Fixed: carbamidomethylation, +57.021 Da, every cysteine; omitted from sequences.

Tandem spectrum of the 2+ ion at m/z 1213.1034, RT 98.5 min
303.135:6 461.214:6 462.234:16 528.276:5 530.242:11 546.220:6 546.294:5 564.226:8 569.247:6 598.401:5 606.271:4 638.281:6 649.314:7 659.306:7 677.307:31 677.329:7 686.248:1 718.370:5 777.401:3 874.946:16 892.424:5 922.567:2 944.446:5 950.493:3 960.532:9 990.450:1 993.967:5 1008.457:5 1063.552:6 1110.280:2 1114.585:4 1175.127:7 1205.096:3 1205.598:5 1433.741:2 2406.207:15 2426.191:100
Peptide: TAELDFPSFTIPLTDLAMPSMK (probable)
Molecular formula: C110H173N23O34S2
Theoretical neutral mass: 2424.1957 Da
Precursor mass error: -1.4 ppm
Backbone bonds with an ion: 6 of 21
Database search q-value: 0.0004
From protein: Apolipoprotein B-100 isoform X1 (apobb.1, A0A1S3M8X5)
Residues: 2450-2471
Order taken from the database: T1-D5, P7-F9, T10-T14, L16-M18, P19-K22
Marked peaks:
303.135 6 ?
461.214 6 ?
462.234 16 y4
528.276 5 ?
530.242 11 b5
546.220 6 ?
546.294 5 ?
564.226 8 ?
569.247 6 ?
598.401 5 ?
606.271 4 ?
638.281 6 ?
649.314 7 a6
659.306 7 b6-18
677.307 31 b6
677.329 7 ?
686.248 1 ?
718.370 5 ?
777.401 3 y7
874.946 16 y16(2+)
892.424 5 y8
922.567 2 ?
944.446 5 ?
950.493 3 ?
960.532 9 ?
990.450 1 b9-18
993.967 5 ?
1008.457 5 b9
1063.552 6 ?
1110.280 2 ?
1114.585 4 ?
1175.127 7 ?
1205.096 3 ?
1205.598 5 ?
1433.741 2 ?
2406.207 15 ?
2426.191 100 ?

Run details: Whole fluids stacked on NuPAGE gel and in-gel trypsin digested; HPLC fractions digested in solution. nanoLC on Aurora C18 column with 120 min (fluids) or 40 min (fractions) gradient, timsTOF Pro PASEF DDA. Digestion was done with trypsin. Measurements were performed with timsTOF Pro as the instrument.